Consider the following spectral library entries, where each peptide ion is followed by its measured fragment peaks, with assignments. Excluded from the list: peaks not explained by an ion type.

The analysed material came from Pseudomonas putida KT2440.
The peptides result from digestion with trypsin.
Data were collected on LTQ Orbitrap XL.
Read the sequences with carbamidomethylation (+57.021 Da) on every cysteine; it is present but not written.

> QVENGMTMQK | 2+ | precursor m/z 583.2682
84.0450 24 imm(E-H2O)
84.0814 16 imm(K-NH3)
101.0712 16 a(1)
102.0552 29 imm(E)
129.1021 74 y(1)-H2O
130.0862 7 y(1)-NH3
147.1125 51 y(1)
200.1388 92 a(2)
211.1072 24 b(2)-NH3
228.1333 7 b(2)
258.1434 17 y(2)-NH3
275.1713 14 y(2)
406.2107 14 y(3)
507.2563 40 y(4)
511.2112 15 b(5)-NH3
574.2618 100 precursor-H2O^2
695.3151 29 y(6)
809.3587 24 y(7)
938.4043 59 y(8)
Reliability: 99%

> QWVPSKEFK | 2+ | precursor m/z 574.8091
84.0815 33 imm(K-NH3)
129.1024 56 y(1)-H2O
130.0863 25 y(1)-NH3
147.1125 74 y(1)
287.1494 30 a(2)
294.1811 26 y(2)
297.1345 26 b(2)-H2O
315.1454 14 b(2)
368.2053 29 y(6)^2
396.2023 12 b(3)-H2O
442.2277 5 int(PSKE)
565.8018 58 precursor-H2O^2
735.4009 100 y(6)
834.4694 30 y(7)
Reliability: 99%